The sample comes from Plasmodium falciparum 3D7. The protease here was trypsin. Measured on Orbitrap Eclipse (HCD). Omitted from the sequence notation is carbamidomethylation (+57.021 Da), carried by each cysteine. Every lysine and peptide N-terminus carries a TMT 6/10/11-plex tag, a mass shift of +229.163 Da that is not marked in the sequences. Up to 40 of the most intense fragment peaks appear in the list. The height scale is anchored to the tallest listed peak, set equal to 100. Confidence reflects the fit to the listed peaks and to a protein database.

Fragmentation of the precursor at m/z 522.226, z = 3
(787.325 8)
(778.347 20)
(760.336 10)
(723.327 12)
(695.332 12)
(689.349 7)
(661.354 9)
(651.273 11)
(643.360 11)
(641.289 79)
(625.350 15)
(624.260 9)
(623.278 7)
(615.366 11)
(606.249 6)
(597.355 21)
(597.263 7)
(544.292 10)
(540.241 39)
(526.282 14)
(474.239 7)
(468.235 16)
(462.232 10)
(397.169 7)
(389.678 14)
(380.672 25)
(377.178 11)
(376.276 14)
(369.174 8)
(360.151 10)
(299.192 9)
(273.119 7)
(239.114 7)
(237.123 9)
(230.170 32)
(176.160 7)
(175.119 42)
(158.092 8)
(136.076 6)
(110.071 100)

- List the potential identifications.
  S[+79.9663]M[+15.9949]SGVHTYSDR
Estimated confidence: fairly high
Not ruled out: SM[+15.9949]S[+79.9663]GVHTYSDR, very low
Same sequence; the site is what is uncertain.

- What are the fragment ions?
  175.119 = y1, 377.178 = y3, 540.241 = y4, 641.289 = y5, 778.347 = y6, 389.678 = y6(2+), 397.169 = b1, 787.325 = b5, 158.092 = y1-NH3, 273.119 = y2-NH3, 360.151 = y3-NH3, 623.278 = y5-H2O, 624.260 = y5-NH3, 760.336 = y6-H2O, 380.672 = y6-H2O(2+), 689.349 = b5-H3PO4, 723.327 = b5-CH4SO, 369.174 = a1, 239.114 = internal-HT, 110.071 = Imm-H, 136.076 = Imm-Y, 230.170 = tag ion

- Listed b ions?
  b1 and b5.

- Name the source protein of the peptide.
  Regulator of chromosome condensation, putative (PF3D7_0418600, Q8I1Q1), residues 1598 to 1608.

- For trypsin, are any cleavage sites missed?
  There are none.

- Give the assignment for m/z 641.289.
  m/z 641.289 is labelled y5, which refers to the last 5 residues (TYSDR), charge 1+.